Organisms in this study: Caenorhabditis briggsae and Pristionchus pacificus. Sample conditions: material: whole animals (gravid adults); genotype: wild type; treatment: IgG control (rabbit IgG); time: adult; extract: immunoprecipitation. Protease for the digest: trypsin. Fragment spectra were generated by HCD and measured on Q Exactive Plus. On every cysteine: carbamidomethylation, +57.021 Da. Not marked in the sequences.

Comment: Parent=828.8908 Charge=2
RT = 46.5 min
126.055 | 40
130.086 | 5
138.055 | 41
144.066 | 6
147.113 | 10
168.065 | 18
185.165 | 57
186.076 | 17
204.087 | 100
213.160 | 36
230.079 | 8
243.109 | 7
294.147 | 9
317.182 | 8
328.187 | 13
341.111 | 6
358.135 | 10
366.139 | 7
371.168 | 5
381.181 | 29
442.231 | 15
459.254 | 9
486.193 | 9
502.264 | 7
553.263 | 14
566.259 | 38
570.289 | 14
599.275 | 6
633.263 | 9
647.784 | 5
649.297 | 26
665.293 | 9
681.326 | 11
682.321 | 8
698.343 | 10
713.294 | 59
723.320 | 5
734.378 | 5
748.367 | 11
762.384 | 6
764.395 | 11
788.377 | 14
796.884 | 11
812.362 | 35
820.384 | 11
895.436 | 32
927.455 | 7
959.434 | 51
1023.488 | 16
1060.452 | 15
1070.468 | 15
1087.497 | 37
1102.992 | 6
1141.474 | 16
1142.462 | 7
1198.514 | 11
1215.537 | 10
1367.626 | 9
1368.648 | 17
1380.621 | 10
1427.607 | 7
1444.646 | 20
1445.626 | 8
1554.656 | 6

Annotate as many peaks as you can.
  130.086 y1-NH3
  147.113 y1
  185.165 a2
  213.160 b2
  230.079 DN internal
  243.109 NQ internal
  294.147 y2
  317.182 y3-CH4SO
  328.187 b3
  358.135 DNQ internal
  371.168 NQQ internal
  381.181 y3
  442.231 b4
  486.193 DNQQ internal
  502.264 y5-CH4SO
  553.263 b5-NH3
  566.259 y5
  570.289 b5
  599.275 y10-H2O²⁺
  649.297 y6-CH4SO
  665.293 y11²⁺
  681.326 b6-NH3
  698.343 b6
  713.294 y6
  748.367 y7-CH4SO
  812.362 y7
  820.384 p-NH3²⁺
  895.436 y8-CH4SO
  927.455 b8-NH3
  959.434 y8
  1023.488 y9-CH4SO
  1070.468 y9-NH3
  1087.497 y9
  1198.514 y10-NH3
  1215.537 y10
  1380.621 y12-CH4SO
  1427.607 y12-NH3

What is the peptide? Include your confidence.
LVDNQQFVM[+15.9949]GQSM[+15.9949]K (0.99)

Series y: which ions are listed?
y1, y2, y3, y5, y6, y7, y8, y9, y10 and y11.

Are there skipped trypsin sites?
Count: 0.

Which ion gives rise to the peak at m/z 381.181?
m/z 381.181 corresponds to y3, i.e. the last 3 residues (SMK), charge 1+.

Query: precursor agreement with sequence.
Theoretical m/z 828.8896; mass error +1.4 ppm.